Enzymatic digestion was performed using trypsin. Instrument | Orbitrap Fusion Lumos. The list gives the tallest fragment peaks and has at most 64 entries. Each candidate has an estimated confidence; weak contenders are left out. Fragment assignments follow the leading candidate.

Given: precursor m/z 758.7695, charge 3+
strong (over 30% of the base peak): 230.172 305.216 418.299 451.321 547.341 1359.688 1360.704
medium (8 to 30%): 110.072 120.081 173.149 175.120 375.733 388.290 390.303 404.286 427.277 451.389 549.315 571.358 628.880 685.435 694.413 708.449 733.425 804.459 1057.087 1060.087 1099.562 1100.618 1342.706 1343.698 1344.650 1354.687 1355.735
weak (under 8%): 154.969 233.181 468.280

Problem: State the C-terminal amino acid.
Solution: It is lysine (K).

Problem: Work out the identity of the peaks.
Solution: cleaved tag at 305.216, a1+ at 390.303, b1+ at 418.299, y1+ at 451.321, b2+ at 547.341, y4++ at 571.358, b3+ at 733.425, b4+ at 804.459

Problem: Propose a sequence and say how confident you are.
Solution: (+304.21)-LEWAVDDEEK(+304.21)K(+304.21)
Posterior probability: 99%
Could also be: none

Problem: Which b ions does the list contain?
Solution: b1, b2, b3 and b4.

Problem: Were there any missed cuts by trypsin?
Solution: Count: 1. Location: after K10.

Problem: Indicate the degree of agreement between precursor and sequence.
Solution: m/z calculated: 758.7648. Resulting error: +6.2 ppm.

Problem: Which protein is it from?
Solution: PH and SEC7 domain-containing protein 3 (Psd3, Q2PFD7), residues 725 to 735.